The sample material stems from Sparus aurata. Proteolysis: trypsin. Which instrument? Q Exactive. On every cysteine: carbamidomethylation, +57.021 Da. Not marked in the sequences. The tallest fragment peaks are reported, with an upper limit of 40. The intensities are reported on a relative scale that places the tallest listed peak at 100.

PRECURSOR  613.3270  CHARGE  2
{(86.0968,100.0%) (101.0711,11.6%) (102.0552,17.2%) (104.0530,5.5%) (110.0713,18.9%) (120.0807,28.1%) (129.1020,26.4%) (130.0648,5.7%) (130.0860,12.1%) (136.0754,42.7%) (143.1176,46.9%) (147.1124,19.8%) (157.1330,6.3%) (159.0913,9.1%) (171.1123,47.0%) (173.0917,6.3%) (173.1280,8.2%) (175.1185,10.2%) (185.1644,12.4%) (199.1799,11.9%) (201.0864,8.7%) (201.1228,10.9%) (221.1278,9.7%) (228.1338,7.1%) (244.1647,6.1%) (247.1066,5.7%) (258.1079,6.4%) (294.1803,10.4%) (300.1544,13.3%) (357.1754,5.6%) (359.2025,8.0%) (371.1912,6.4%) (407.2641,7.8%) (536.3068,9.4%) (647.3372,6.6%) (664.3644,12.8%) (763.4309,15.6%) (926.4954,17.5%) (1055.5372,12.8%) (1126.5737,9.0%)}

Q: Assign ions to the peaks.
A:
y1 +K: 147.11
y2 +F: 294.18
y3 +L: 407.26
y4 +E: 536.31
y5 +Q: 664.36
y6 +V: 763.43
y7 +Y: 926.50
y8 +E: 1055.54
y9 +A: 1126.57
b2 +VA: 171.11
b3 +E: 300.15
y1-H2O: 129.10
y1-NH3: 130.09
y5-NH3: 647.34
a2: 143.12
internal-AE-CO: 173.09
internal-AE: 201.09
internal-VQ: 228.13
internal-QE: 258.11
internal-VQE: 357.18
internal-QEL: 371.19
immonium L/I: 86.10
immonium Q: 101.07
immonium E: 102.06
immonium F: 120.08
immonium Y: 136.08

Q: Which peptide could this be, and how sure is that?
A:
  VAEYVQELFK, confident

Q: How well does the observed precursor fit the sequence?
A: Expected m/z 613.3268; deviation +0.3 ppm.

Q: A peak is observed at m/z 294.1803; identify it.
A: The peak at m/z 294.1803 is y2: the last 2 residues (FK), charge 1+.